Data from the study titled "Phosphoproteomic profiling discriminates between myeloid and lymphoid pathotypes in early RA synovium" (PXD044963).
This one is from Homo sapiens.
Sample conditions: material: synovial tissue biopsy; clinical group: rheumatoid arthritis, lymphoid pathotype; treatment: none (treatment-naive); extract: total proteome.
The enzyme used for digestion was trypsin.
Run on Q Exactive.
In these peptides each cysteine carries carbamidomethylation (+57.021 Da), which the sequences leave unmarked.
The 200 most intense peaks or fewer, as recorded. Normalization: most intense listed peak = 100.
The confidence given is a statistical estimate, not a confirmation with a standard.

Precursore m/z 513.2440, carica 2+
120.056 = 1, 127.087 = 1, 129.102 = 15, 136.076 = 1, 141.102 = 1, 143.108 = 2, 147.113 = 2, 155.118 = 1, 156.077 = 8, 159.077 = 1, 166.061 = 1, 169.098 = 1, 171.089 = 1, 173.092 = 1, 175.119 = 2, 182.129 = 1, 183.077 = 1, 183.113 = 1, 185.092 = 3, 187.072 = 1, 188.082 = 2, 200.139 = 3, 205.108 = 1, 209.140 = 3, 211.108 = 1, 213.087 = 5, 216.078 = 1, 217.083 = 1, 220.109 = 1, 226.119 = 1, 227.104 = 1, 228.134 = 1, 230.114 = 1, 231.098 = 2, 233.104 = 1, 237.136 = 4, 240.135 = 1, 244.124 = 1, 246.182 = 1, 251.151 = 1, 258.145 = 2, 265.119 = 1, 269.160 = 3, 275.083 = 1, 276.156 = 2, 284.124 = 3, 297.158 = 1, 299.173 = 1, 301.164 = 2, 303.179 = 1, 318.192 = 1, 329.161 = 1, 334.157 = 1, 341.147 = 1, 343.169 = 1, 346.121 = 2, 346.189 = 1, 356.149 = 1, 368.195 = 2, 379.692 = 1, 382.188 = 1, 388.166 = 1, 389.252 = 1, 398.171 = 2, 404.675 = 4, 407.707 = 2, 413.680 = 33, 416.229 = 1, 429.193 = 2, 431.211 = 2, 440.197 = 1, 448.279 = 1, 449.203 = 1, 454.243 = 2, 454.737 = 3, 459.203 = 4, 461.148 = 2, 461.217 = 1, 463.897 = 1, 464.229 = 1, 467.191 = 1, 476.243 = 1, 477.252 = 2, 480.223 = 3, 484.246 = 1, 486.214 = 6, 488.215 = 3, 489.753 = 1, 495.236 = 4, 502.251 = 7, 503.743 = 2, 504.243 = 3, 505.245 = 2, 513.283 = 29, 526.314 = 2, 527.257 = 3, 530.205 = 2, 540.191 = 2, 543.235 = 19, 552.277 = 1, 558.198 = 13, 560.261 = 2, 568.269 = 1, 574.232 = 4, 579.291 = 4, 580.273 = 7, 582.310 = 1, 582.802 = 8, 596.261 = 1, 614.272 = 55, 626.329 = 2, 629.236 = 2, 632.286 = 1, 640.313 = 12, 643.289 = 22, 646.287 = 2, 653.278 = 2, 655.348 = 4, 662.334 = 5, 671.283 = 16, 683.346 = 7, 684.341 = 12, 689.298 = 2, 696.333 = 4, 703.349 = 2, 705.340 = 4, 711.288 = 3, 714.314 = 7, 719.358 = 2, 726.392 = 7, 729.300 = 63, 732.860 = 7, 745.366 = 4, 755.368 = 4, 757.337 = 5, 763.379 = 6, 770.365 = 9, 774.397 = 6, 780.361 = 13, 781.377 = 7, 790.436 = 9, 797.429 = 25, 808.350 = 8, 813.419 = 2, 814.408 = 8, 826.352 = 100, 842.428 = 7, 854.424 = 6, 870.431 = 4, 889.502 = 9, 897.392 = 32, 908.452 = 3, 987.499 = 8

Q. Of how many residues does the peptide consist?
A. Residue count: 10.

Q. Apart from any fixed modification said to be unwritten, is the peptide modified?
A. No, there is none to report.

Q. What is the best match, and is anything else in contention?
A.
1. KAPDAGGCLH (confidence 99%)

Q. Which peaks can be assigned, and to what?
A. 156.077: y1, 269.160: y2, 429.193: y3, 486.214: y4, 543.235: y5, 614.272: y6, 729.300: y7, 826.352: y8, 413.680: y8^2+, 897.392: y9, 449.203: y9^2+, 200.139: b2, 757.337: b8, 251.151: y2-18, 711.288: y7-18, 356.149: y7-18^2+, 404.675: y8-18^2+, 440.197: y9-18^2+, 182.129: b2-18, 183.113: b2-17, 579.291: b7-18, 580.273: b7-17, 504.243: precursor-18^2+, 141.102: int(AP-28), 159.077: int(DA-28), 169.098: int(AP), 185.092: int(PD-28), 187.072: int(DA), 213.087: int(PD), 275.083: int(GGC), 284.124: int(APD), 341.147: int(PDAG), 346.121: int(AGGC), 388.166: int(GGCL), 558.198: int(PDAGGC)

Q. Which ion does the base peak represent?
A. The ion at m/z 826.352 is y8, corresponding to the last 8 residues (PDAGGCLH), charge 1+.